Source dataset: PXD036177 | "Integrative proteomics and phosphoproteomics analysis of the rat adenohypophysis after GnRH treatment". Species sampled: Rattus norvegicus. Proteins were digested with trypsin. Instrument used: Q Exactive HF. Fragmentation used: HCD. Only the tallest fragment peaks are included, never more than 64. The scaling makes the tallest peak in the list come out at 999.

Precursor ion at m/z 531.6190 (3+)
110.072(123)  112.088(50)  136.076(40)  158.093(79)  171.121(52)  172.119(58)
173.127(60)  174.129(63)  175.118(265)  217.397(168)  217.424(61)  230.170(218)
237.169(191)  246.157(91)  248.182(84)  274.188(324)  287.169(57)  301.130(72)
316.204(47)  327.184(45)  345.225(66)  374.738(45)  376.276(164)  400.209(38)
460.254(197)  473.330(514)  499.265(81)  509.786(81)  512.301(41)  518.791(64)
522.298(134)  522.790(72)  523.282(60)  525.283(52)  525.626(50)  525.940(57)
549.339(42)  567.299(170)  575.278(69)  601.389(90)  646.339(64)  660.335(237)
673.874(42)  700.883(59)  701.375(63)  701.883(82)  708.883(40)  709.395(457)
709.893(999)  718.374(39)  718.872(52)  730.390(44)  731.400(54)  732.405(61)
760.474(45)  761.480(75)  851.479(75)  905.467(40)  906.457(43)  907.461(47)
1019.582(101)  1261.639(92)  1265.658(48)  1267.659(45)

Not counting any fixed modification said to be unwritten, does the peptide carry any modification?
Reportable modification: yes; a TMT 6/10/11-plex tag on the N-terminus and deamidation on N7.

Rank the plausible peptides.
(+229.16)-RYQVNQN(+0.98)GEVR
Reliability: 0.95

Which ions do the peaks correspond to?
175.118: y1 +R, 274.188: y2 +V, 460.254: y4 +GE, 575.278: y5 +N(+0.98), 549.339: b2 +(+229.16)-RY, 509.786: b6(2+), 567.299: b7(2+) +N(+0.98), 660.335: b9(2+) +GE, 158.093: y1-NH3, 525.940: p-NH3(3+), 112.088: imm(R-NH3), 136.076: imm(Y), 230.170: tag ion

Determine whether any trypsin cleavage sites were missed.
1 left uncut: after R1.